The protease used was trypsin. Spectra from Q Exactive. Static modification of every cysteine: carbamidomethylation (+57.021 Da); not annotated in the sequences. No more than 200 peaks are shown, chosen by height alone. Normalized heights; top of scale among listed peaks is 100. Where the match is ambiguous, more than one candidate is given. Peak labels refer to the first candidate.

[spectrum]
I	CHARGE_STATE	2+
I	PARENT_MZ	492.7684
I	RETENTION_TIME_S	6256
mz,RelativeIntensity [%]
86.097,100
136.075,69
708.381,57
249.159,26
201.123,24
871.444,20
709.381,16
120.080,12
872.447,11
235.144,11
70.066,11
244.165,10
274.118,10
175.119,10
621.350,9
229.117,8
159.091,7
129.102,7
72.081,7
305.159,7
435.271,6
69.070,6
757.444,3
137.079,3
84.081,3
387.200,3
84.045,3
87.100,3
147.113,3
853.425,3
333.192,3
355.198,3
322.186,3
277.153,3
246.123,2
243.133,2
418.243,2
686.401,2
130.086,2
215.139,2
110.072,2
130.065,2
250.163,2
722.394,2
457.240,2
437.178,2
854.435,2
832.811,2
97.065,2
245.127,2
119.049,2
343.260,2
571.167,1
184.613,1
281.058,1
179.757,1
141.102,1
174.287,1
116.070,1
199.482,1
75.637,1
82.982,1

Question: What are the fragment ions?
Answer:
| m/z | ion |
|---|---|
| 86.097 | imm. L/I |
| 87.100 | imm. L/I M+1 |
| 120.080 | imm. F |
| 136.075 | imm. Y |
| 137.079 | imm. Y M+1 |
| 159.091 | imm. W |
| 175.119 | y1 |
| 246.123 | internal SW-CO |
| 249.159 | a2 |
| 250.163 | a2 M+1 |
| 274.118 | internal SW |
| 277.153 | b2 |
| 305.159 | y2-NH3 |
| 322.186 | y2 |
| 387.200 | internal SWL |
| 418.243 | y3-NH3 |
| 435.271 | y3 |
| 437.178 | internal YSW |
| 621.350 | y4 |
| 708.381 | y5 |
| 709.381 | y5 M+1 |
| 853.425 | y6-H2O |
| 854.435 | y6-H2O M+1 |
| 871.444 | y6 |
| 872.447 | y6 M+1 |

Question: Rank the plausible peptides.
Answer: IYSWLFR
Estimated probability: 99%

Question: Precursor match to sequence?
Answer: Calculation gives m/z 492.7687, hence an error of -0.6 ppm.

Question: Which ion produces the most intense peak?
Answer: You are looking at imm. L/I at m/z 86.097, which corresponds to the immonium ion of leucine or isoleucine.

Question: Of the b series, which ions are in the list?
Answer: b2.